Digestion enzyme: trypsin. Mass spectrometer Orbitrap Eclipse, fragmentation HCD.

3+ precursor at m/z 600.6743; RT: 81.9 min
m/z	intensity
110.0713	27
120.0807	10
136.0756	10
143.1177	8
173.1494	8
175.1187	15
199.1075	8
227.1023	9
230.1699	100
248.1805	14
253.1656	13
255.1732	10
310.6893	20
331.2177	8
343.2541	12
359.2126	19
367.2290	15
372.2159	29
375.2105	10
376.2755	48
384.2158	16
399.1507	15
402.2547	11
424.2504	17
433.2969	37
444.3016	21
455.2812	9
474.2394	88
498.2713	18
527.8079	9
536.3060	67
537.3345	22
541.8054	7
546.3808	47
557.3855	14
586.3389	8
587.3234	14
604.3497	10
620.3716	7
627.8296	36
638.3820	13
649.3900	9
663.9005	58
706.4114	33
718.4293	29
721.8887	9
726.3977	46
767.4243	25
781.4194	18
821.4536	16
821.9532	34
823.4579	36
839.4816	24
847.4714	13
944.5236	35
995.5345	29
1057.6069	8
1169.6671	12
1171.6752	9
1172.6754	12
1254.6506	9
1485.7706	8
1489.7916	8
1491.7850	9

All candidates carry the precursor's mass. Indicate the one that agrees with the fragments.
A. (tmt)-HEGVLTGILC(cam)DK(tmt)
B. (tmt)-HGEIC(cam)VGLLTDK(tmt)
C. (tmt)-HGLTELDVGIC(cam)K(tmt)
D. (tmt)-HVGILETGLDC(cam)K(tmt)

The answer is C, (tmt)-HGLTELDVGIC(cam)K(tmt).

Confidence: very strong
Peak annotations: immonium H = 110.0713, intact tag = 230.1699, b4-H2O++ = 310.6893, b1 = 367.2290, b5-H2O++ = 375.2105, y1 = 376.2755, b5++ = 384.2158, b2 = 424.2504, b7++ = 498.2713, y2 = 536.3060, b3 = 537.3345, b4-H2O = 620.3716, b4 = 638.3820, y3 = 649.3900, y4 = 706.4114, b5 = 767.4243, b7 = 995.5345
Probably mixed in: (tmt)-EDLRLPEGDLGK(tmt), 3+, precursor 600.68. Ions: y2 = 433.2969, b2 = 474.2394, y3 = 546.3808, b3 = 587.3234, y5 = 718.4293, y6 = 847.4714, y7 = 944.5236, y8 = 1057.6069, b9 = 1254.6506